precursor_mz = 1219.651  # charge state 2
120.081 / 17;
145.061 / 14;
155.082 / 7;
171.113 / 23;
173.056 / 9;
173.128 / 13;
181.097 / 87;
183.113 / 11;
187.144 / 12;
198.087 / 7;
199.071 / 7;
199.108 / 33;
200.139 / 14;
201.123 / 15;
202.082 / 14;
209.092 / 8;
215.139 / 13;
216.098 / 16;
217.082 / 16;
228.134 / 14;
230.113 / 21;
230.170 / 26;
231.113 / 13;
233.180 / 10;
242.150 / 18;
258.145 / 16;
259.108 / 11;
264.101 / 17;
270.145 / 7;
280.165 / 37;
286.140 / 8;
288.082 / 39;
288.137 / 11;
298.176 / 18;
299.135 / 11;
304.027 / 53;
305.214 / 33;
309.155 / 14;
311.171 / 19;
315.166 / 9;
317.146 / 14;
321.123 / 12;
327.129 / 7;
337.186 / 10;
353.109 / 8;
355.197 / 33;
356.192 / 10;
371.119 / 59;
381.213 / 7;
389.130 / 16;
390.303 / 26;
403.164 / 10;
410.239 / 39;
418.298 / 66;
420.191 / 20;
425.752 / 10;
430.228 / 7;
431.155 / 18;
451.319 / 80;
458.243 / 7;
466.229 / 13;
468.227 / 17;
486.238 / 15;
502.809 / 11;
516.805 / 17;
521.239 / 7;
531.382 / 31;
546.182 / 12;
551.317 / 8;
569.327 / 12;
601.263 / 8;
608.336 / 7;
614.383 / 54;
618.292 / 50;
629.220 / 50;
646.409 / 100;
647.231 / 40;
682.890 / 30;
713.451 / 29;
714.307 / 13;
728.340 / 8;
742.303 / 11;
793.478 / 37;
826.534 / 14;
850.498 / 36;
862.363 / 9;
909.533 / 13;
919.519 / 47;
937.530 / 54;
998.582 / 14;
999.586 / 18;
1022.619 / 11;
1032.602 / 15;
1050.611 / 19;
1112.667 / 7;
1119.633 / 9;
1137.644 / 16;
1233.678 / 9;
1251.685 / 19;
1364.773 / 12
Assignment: [TMTpro]-LLDFGSLSNLQVTQPTVGMN (99%)
Mods: a TMTpro tag on the N-terminus
Elemental formula: C101[13C]7H177N25[15N]2O34S
Monoisotopic mass: 2437.2848 Da
Cleavages seen: 15 of 19
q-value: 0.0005
Peptide ends: one end was not made by the enzyme
Residues the ladder does not order: Q11-Q14, M19-N20
Interpreted peaks:
mz,ion
120.081,Imm-F
258.145,internal GSL
264.101,y2
280.165,internal PTV-H2O
288.137,internal VGM
298.176,internal PTV
305.214,whole tag
315.166,internal LSN
321.123,y3
355.197,internal PTVG
356.192,internal NLQ
390.303,a1
403.164,y4-NH3
418.298,b1
420.191,y4
486.238,internal PTVGM
521.239,y5
531.382,b2
601.263,y6-NH3
618.292,y6
646.409,b3
728.340,y7-H2O
793.478,b4
850.498,b5
909.533,a6
919.519,b6-H2O
937.530,b6
1022.619,a7
1032.602,b7-H2O
1050.611,b7
1119.633,b8-H2O
1137.644,b8
1233.678,b9-H2O
1251.685,b9
1364.773,b10

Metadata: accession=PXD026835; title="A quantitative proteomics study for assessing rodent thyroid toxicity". Sample species: Rattus norvegicus. Recorded for this sample: strain: Wistar (RjHan:WI), male; material: liver; fraction: 1. Cleavage enzyme: trypsin. Data were collected with HCD fragmentation on Q Exactive HF.